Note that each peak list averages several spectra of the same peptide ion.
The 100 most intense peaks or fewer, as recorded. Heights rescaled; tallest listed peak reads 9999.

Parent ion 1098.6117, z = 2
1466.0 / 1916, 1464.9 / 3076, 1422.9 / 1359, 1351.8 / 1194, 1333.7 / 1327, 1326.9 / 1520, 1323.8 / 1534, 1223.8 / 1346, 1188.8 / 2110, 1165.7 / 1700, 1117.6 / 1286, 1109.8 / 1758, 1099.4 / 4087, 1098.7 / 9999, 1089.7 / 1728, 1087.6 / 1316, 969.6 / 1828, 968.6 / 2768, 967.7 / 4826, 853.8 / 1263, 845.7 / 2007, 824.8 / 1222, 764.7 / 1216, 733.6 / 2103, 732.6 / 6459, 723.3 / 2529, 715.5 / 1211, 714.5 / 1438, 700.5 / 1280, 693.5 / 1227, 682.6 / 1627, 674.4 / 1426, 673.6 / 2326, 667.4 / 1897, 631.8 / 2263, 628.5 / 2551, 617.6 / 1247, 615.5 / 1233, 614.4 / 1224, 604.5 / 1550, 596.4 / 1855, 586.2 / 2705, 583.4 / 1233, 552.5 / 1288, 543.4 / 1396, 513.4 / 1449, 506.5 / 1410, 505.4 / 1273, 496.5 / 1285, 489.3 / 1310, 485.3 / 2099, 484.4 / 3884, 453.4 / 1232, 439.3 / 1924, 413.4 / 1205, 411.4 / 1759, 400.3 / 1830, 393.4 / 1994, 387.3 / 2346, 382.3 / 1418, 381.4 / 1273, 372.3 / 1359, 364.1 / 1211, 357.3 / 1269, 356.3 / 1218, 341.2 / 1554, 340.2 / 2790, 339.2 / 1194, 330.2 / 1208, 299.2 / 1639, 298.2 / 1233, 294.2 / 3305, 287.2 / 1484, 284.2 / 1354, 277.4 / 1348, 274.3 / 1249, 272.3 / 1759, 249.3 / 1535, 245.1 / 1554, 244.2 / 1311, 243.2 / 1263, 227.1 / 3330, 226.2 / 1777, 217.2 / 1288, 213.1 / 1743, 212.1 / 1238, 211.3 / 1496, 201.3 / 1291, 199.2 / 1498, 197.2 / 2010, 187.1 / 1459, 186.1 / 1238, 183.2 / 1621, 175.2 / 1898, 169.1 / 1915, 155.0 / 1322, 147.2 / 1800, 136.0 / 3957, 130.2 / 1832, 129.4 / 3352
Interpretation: KGTIIDSGTTLTYLPELVFK
Estimated confidence: 99%
PTMs: none
Molecular formula: C102H166N22O31
Order not shown by the fragments: K1-G2, G8-T9, T10-L11, P15-E16
Interpreted peaks: 147.2 [y1 +K] | 294.2 [y2 +F] | 393.4 [y3 +V] | 506.5 [y4 +L] | 732.6 [y6 +PE] | 845.7 [y7 +L] | 1109.8 [y9 +TY] | 1323.8 [y11 +TL] | 186.1 [b2 +KG] | 287.2 [b3 +T] | 400.3 [b4 +I] | 513.4 [b5 +I] | 628.5 [b6 +D] | 715.5 [b7 +S] | 1188.8 [b12] | 1351.8 [b13 +Y] | 1464.9 [b14 +L] | 714.5 [y6-H2O] | 382.3 [b4-H2O] | 496.5 [b5-NH3] | 372.3 [a4] | 1089.7 [precursor-H2O(2+)] | 136.0 [Y immonium] | 733.6 [y6+i] | 1466.0 [b14+i]

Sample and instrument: Sample organism: Zea mays. The fragments were produced by HCD. The fragment scans are low resolution (about ±0.5 m/z).